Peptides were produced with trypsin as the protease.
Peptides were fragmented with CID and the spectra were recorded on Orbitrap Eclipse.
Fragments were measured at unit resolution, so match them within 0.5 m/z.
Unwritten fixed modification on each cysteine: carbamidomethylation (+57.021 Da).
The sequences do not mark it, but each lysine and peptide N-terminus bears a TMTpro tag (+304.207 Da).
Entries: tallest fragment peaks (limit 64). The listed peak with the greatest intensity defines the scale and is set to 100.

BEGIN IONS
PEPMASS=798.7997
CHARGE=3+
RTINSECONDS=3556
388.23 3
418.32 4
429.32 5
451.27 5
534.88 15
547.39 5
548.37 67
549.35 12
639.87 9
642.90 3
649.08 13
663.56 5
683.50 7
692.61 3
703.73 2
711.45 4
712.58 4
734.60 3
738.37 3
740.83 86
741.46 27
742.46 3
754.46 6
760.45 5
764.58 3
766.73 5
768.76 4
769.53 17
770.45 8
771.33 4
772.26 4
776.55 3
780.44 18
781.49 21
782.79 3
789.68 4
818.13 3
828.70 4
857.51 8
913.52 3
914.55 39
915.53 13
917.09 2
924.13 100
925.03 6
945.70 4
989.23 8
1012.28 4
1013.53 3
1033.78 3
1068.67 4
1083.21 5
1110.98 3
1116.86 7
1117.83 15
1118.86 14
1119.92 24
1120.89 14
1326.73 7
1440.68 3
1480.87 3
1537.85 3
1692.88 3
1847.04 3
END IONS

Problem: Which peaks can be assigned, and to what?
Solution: 451.27 [y(1)+ +K], 548.37 [y(2)+ +P], 760.45 [y(4)+ +PD], 857.51 [y(5)+ +P], 429.32 [y(5)++], 914.55 [y(6)+ +G], 1326.73 [y(10)+], 945.70 [y(12)++ +MK], 989.23 [y(13)++ +S], 418.32 [b(1)+ +L], 1068.67 [b(4)+ +SMK], 534.88 [b(4)++], 639.87 [b(6)++ +PL], 683.50 [b(7)++ +S], 1480.87 [b(8)+ +D], 740.83 [b(8)++], 1537.85 [b(9)+ +G], 769.53 [b(9)++], 818.13 [b(10)++ +P], 1847.04 [b(12)+ +PD], 924.13 [b(12)++], 549.35 [y(2)+ isotope], 915.53 [y(6)+ isotope]

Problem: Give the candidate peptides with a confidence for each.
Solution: LSMKPLSDGPPDPK, probability 99%

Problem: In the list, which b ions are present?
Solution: b1, b4, b6, b7, b8, b9, b10 and b12.

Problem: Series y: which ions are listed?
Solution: y1, y2, y4, y5, y6, y10, y12 and y13.

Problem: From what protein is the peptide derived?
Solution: Brefeldin A-inhibited guanine nucleotide-exchange protein 1 (ARFGEF1, Q9Y6D6), residues 433 to 446.

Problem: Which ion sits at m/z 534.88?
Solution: m/z 534.88 is identified as b(4)++, representing the first 4 residues (LSMK), charge 2+.